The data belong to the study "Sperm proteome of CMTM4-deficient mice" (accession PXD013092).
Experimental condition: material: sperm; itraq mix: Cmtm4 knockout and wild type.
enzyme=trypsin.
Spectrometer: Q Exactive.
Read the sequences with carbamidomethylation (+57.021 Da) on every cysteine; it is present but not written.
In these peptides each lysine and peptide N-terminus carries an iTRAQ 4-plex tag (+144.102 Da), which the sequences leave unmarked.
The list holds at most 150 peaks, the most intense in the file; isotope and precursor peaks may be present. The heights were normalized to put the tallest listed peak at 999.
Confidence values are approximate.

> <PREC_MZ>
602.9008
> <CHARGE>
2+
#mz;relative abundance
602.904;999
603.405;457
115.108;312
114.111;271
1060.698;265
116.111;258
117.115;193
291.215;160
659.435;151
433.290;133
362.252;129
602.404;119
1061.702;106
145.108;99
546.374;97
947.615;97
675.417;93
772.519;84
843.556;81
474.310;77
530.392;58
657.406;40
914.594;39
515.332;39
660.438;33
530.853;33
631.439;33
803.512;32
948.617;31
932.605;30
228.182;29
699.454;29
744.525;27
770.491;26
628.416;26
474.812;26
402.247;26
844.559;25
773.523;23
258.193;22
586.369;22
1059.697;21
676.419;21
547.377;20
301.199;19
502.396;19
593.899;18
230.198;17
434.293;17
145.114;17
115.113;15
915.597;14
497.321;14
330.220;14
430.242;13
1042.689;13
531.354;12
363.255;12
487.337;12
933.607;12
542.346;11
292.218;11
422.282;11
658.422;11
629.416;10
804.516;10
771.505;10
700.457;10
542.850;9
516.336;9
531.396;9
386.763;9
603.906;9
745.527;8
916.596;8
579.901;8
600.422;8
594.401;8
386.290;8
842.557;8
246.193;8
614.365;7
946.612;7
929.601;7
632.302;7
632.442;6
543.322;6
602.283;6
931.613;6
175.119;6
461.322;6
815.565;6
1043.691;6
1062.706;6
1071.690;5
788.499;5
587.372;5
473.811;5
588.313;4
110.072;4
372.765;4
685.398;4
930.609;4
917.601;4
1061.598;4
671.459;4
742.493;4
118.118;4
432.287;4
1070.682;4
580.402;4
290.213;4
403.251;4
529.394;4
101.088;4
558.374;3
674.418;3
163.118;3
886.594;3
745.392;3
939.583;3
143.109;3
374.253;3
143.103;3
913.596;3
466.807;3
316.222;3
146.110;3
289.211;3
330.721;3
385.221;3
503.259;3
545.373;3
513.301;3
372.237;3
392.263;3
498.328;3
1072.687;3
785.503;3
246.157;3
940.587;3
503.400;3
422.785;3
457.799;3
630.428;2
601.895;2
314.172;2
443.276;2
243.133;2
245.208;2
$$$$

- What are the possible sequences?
  IKEIAAK, 98%

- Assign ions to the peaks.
  291.215 (y1) | 362.252 (y2) | 433.290 (y3) | 546.374 (y4) | 675.417 (y5) | 947.615 (y6) | 474.310 (y6^2) | 258.193 (b1) | 530.392 (b2) | 659.435 (b3) | 772.519 (b4) | 386.763 (b4^2) | 843.556 (b5) | 422.282 (b5^2) | 914.594 (b6) | 457.799 (b6^2) | 657.406 (y5-H2O) | 929.601 (y6-H2O) | 230.198 (a1) | 502.396 (a2) | 631.439 (a3) | 744.525 (a4) | 815.565 (a5) | 886.594 (a6) | 593.899 (parent-H2O^2) | 602.904 (parent^2) | 243.133 (internal EI) | 314.172 (internal EIA) | 374.253 (internal KE-CO) | 402.247 (internal KE) | 497.321 (internal KEI-H2O) | 515.332 (internal KEI) | 586.369 (internal KEIA) | 145.108 (cleaved tag) | 114.111 (reporter ion) | 115.108 (reporter ion) | 115.113 (reporter ion) | 116.111 (reporter ion) | 117.115 (reporter ion) | 118.118 (reporter ion isotope) | 146.110 (cleaved tag isotope) | 292.218 (y1 isotope) | 363.255 (y2 isotope) | 403.251 (internal KE isotope) | 422.785 (b5^2 isotope) | 434.293 (y3 isotope) | 474.812 (y6^2 isotope) | 498.328 (internal KEI-H2O isotope) | 503.400 (a2 isotope) | 516.336 (internal KEI isotope) | 531.396 (b2 isotope) | 547.377 (y4 isotope) | 587.372 (internal KEIA isotope) | 594.401 (parent-H2O^2 isotope) | 603.405 (parent^2 isotope) | 603.906 (parent^2 2nd isotope) | 632.442 (a3 isotope) | 660.438 (b3 isotope) | 676.419 (y5 isotope) | 745.527 (a4 isotope) | 773.523 (b4 isotope) | 844.559 (b5 isotope) | 915.597 (b6 isotope) | 916.596 (b6 2nd isotope) | 917.601 (b6 3rd isotope) | 930.609 (y6-H2O isotope) | 948.617 (y6 isotope)

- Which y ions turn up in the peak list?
  y1, y2, y3, y4, y5 and y6.

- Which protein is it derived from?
  Aldo-keto reductase family 1 member B7 (Akr1b7, P21300), residues 234 to 240; it is shared, with other genes numbering 3.

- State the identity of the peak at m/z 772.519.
  m/z 772.519 represents b4, namely the first 4 residues (IKEI), charge 1+.

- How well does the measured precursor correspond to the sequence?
  From the calculated m/z, 602.9031, an error of -3.8 ppm follows.